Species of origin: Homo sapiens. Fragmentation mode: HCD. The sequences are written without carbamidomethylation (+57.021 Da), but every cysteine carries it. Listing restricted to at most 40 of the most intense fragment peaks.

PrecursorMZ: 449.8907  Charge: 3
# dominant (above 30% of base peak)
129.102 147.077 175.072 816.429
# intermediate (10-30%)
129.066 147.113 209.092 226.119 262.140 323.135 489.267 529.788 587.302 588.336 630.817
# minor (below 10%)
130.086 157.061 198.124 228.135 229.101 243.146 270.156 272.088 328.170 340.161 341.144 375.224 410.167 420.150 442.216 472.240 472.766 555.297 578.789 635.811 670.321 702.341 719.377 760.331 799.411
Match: SSDNKPMVNLDK
Certainty: 99%
PTMs: none
Elemental formula: C55H94N16O21S
Explained intensity: 77%
Precursor neutral mass: 1346.650 Da
Order not shown by the fragments: none
Interpreted peaks: 816.429 is y7 | 129.102 is y1-H2O | 147.077 is a2 | 175.072 is b2 | 489.267 is y4 | 587.302 is y10(2+) | 588.336 is y5 | 262.140 is y2 | 630.817 is y11(2+) | 147.113 is y1 | 529.788 is y9(2+) | 375.224 is y3 | 670.321 is internal PMVNLD | 130.086 is y1-NH3 | 243.146 is internal NK | 157.061 is b2-H2O | 719.377 is y6 | 272.088 is b3-H2O | 472.240 is y4-NH3 | 472.766 is y8(2+) | 555.297 is internal PMVNL | 760.331 is b7 | 799.411 is y7-NH3 | 228.135 is internal NL | 578.789 is y10-NH3(2+) | 229.101 is internal PM | 328.170 is internal PMV